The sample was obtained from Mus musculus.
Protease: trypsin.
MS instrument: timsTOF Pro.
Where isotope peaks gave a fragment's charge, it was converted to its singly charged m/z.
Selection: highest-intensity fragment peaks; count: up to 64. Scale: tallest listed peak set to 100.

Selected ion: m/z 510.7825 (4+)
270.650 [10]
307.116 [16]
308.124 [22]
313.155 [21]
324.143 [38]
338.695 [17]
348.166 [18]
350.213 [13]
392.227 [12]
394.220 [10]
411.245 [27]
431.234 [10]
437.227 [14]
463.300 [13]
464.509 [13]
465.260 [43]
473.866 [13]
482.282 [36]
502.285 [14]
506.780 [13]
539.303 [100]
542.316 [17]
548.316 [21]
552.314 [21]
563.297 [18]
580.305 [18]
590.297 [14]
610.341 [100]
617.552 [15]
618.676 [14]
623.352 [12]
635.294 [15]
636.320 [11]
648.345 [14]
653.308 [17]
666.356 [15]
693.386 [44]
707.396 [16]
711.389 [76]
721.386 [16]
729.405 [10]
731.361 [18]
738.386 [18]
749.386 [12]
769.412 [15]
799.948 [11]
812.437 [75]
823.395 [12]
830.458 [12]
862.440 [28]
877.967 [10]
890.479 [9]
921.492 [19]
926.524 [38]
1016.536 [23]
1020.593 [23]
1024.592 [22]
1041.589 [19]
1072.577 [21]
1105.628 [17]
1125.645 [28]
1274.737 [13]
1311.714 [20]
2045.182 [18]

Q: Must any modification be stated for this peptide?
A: None.

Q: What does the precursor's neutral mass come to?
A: The value is 2039.101 Da, the product of (m/z − 1.00728) and 4.

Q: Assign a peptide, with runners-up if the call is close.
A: WHIDTILHVLTTAGAHVR
Match probability: 99%

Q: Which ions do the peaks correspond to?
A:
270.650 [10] n/a
307.116 [16] n/a
308.124 [22] n/a
313.155 [21] n/a
324.143 [38] b_2
338.695 [17] n/a
348.166 [18] n/a
350.213 [13] n/a
392.227 [12] n/a
394.220 [10] y_3-NH3
411.245 [27] y_3
431.234 [10] b_7-H2O++
437.227 [14] b_3
463.300 [13] internal-ILHV
464.509 [13] n/a
465.260 [43] y_4-NH3
473.866 [13] n/a
482.282 [36] y_4
502.285 [14] n/a
506.780 [13] n/a
539.303 [100] y_5
542.316 [17] n/a
548.316 [21] n/a
552.314 [21] n/a
563.297 [18] n/a
580.305 [18] n/a
590.297 [14] n/a
610.341 [100] y_6
617.552 [15] n/a
618.676 [14] y_17+++
623.352 [12] n/a
635.294 [15] b_5-H2O
636.320 [11] n/a
648.345 [14] n/a
653.308 [17] b_5
666.356 [15] n/a
693.386 [44] y_7-H2O
707.396 [16] n/a
711.389 [76] y_7
721.386 [16] n/a
729.405 [10] n/a
731.361 [18] n/a
738.386 [18] n/a
749.386 [12] n/a
769.412 [15] n/a
799.948 [11] n/a
812.437 [75] y_8
823.395 [12] n/a
830.458 [12] n/a
862.440 [28] n/a
877.967 [10] n/a
890.479 [9] n/a
921.492 [19] n/a
926.524 [38] n/a
1016.536 [23] b_8
1020.593 [23] n/a
1024.592 [22] y_10
1041.589 [19] n/a
1072.577 [21] n/a
1105.628 [17] n/a
1125.645 [28] n/a
1274.737 [13] y_12
1311.714 [20] b_11-H2O
2045.182 [18] n/a

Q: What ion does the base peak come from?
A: Ion y_6 is the peak at m/z 610.341: the last 6 residues (AGAHVR), charge 1+.

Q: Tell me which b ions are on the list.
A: b2, b3, b5 and b8.

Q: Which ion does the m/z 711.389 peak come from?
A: The signal at m/z 711.389 corresponds to y_7, namely the last 7 residues (TAGAHVR), charge 1+.

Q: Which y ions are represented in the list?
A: y3, y4, y5, y6, y7, y8, y10, y12 and y17.